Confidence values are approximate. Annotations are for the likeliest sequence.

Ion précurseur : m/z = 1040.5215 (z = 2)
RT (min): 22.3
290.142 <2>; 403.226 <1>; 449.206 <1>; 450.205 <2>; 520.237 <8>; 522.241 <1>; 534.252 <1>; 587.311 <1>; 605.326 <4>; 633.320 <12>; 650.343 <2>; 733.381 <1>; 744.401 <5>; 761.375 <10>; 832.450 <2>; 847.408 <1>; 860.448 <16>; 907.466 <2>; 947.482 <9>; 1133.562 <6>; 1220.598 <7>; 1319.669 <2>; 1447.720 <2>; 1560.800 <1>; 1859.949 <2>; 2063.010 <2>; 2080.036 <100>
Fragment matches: y2 +DR = 290.142, y3 +I = 403.226, y6 +PML = 744.401, y7 +Y = 907.466, y9 +PE = 1133.562, y10 +S = 1220.598, y11 +V = 1319.669, y12 +Q = 1447.720, y13 +I = 1560.800, y16 +VEA = 1859.949, b4 = 449.206, b5 +A = 520.237, b6 +I = 633.320, b7 +Q = 761.375, b8 +V = 860.448, b9 +S = 947.482, a6 = 605.326, a7 = 733.381, a8 = 832.450, precursor = 2080.036
Possible peptides:
1. YGVEAIQVSPEYPMLIDR	secure
Modifications: none | Calculated mass: 2079.0347 Da | Precursor mass error: -3.0 ppm | Matched intensity: 95% | Backbone bonds with an ion: 11 of 17 | Observed mass: 2079.028 Da

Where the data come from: organism=Akkermansia muciniphila ATCC BAA-835. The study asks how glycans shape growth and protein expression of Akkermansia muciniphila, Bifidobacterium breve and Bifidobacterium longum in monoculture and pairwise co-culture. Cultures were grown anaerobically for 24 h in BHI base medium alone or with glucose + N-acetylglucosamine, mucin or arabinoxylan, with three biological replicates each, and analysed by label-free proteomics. Recorded for this sample: strain: ATCC BAA-835; treatment: monoculture; medium: BHI base medium; material: cell pellet; time: 24 h. The digestion used trypsin. The instrument was timsTOF Pro.